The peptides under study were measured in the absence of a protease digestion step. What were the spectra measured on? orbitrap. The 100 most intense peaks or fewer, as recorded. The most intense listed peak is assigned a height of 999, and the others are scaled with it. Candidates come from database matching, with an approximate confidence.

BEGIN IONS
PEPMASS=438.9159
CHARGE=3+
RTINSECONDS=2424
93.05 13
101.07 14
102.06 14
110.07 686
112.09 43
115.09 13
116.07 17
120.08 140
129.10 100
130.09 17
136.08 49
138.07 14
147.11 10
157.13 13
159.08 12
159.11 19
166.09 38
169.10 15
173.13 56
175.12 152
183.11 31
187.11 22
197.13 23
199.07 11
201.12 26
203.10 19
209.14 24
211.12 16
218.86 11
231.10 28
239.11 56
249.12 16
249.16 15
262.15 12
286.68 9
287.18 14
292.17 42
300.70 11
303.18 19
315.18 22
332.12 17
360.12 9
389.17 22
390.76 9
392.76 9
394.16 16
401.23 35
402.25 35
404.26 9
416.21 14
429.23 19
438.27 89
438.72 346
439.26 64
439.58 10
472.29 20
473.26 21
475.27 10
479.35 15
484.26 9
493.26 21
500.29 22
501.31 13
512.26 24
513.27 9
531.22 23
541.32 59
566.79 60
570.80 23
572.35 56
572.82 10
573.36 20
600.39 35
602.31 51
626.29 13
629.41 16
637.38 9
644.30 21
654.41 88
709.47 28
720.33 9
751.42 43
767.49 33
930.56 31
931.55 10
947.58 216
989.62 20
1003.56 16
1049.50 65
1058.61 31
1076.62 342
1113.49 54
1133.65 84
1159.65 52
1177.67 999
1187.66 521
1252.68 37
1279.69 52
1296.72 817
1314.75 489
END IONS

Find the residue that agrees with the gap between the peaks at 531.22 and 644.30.
The two peaks differ by 113.08; this matches leucine or isoleucine (L/I), residue mass 113.08.

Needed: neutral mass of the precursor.
Multiplying (m/z − 1.00728) by 3 gives a neutral mass of 1313.726 Da.

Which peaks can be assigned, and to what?
y1 +R	175.12
y2 +Q	303.18
y3 +V	402.25
y6(2+) +IIR	392.76
y7 +Y	947.58
y8 +E	1076.62
y9 +T	1177.67
b2 +HT	239.11
b4 +EY	531.22
b5 +I	644.30
y4-17	541.32
y5-17	654.41
y6-17	767.49
y7-17	930.56
y8-18	1058.61
y9-18	1159.65
b5-18	626.29
a2	211.12
internal TE-28	203.10
internal TE	231.10
internal TEY	394.16
immonium Q	101.07
immonium E	102.06
immonium H	110.07
immonium R-17	112.09
immonium Y	136.08

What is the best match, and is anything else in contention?
1) HTEYIIRVQR [99%]

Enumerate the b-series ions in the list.
b2, b4 and b5.

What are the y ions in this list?
y1, y2, y3, y6, y7, y8 and y9.